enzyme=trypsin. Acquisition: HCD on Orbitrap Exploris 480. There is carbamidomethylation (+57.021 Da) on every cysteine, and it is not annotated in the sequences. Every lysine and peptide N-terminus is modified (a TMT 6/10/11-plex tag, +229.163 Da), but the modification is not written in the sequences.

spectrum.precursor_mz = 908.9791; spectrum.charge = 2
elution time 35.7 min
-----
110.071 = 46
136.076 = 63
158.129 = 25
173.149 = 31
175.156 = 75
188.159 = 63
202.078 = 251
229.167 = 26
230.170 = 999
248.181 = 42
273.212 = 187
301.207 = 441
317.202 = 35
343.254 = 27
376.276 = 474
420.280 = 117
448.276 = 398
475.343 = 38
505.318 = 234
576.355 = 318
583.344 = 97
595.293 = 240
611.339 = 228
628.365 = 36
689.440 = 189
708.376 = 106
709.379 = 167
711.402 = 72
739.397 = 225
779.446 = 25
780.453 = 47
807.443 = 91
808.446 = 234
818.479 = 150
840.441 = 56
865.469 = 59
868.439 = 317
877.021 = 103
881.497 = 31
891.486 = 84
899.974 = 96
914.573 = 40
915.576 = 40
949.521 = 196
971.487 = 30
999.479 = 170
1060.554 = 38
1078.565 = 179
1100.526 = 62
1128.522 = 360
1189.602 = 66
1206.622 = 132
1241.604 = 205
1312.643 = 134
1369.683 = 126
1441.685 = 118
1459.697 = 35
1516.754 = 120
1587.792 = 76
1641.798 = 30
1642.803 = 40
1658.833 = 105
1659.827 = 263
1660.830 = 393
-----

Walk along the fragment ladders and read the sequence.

The precursor's neutral mass is 1815.944 Da, given m/z 908.9791 and charge 2+.

From the C-terminus, the y series, with water plus one proton (19.018) as its origin:
y1 376.276: +357.258 = K(+229.16)
y2 505.318: +129.042 = E
y3 576.355: +71.037 = A
y4 689.440: +113.085 = L/I
y5 818.479: +129.039 = E
y6 949.521: +131.042 = M
y7 1078.565: +129.044 = E
y8 1206.622: +128.057 = Q
y9 1369.683: +163.061 = Y
y10 1516.754: +147.071 = F
Step from the last y ion to MH+: 300.20 = A with the terminal +229.16

b series, read from the N-terminus, beginning at a proton (1.007):
b1 301.207: +300.200 = A with the terminal +229.16
b2 448.276: +147.069 = F
b3 611.339: +163.063 = Y
b4 739.397: +128.058 = Q
b5 868.439: +129.042 = E
b6 999.479: +131.040 = M
b7 1128.522: +129.043 = E
b8 1241.604: +113.082 = L/I
b9 1312.643: +71.039 = A
b10 1441.685: +129.042 = E
Going from the last b ion to the whole peptide (MH+ minus water): 357.26 = K(+229.16)

Matched peptide: AFYQEMEIAEK. Calculated mass: 1815.948 Da. Telling L from I takes more than these masses.

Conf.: 0.99
Peak identities:
* 136.08 = imm. Y
* 230.17 = cleaved tag
* 273.21 = a1
* 301.21 = b1
* 376.28 = y1
* 420.28 = a2
* 448.28 = b2
* 505.32 = y2
* 576.36 = y3
* 583.34 = a3
* 611.34 = b3
* 689.44 = y4
* 711.40 = a4
* 739.40 = b4
* 818.48 = y5
* 840.44 = a5
* 868.44 = b5
* 899.97 = parent-H2O(2+)
* 949.52 = y6
* 971.49 = a6
* 999.48 = b6
* 1060.55 = y7-H2O
* 1078.57 = y7
* 1100.53 = a7
* 1128.52 = b7
* 1189.60 = y8-NH3
* 1206.62 = y8
* 1241.60 = b8
* 1312.64 = b9
* 1369.68 = y9
* 1441.69 = b10
* 1516.75 = y10